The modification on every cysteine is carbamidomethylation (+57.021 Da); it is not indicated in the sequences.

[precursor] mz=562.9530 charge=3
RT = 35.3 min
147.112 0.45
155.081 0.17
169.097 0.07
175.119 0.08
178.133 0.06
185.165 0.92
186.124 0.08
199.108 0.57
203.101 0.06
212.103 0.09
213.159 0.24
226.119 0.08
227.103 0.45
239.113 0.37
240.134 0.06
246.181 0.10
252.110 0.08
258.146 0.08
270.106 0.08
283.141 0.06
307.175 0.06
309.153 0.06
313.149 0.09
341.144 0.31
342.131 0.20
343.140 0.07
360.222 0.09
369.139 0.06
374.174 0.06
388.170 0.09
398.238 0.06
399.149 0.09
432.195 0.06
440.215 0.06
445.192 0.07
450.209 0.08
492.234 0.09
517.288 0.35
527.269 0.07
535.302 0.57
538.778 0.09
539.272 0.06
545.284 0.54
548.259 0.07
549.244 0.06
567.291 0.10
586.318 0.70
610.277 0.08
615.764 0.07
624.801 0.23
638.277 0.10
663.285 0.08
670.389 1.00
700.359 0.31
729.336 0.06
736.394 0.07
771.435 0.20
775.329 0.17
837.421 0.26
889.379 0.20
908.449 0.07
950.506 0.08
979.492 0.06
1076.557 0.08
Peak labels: y1 147.112, y2 246.181, y3 360.222, y5 586.318, y6 700.359, y7 837.421, y8 908.449, y9 979.492, y10 1076.557, y10^2+ 538.778, y11^2+ 567.291, y12^2+ 624.801, y14^3+ 492.234, b2 213.159, y14-NH3^2+ 729.336, a2 185.165, int(GPA) 226.119, int(PAA) 240.134, int(DGP) 270.106, int(NPE) 341.144, int(PED) 342.131, int(PEDG) 399.149, int(PENV) 440.215
Best match: VIPEDGPAAHNPENVK
Est. probability: 99%
Matched intensity: 41%
Bond coverage: 12 of 15
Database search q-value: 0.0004
Species: Equus caballus
Order not shown by the fragments: V1-I2, P3-E4, P12-E13

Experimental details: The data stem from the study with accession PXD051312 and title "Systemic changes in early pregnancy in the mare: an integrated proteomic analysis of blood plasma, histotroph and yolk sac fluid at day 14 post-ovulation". The sample was sourced from Equus caballus. Protease used: trypsin. Fragmentation by HCD.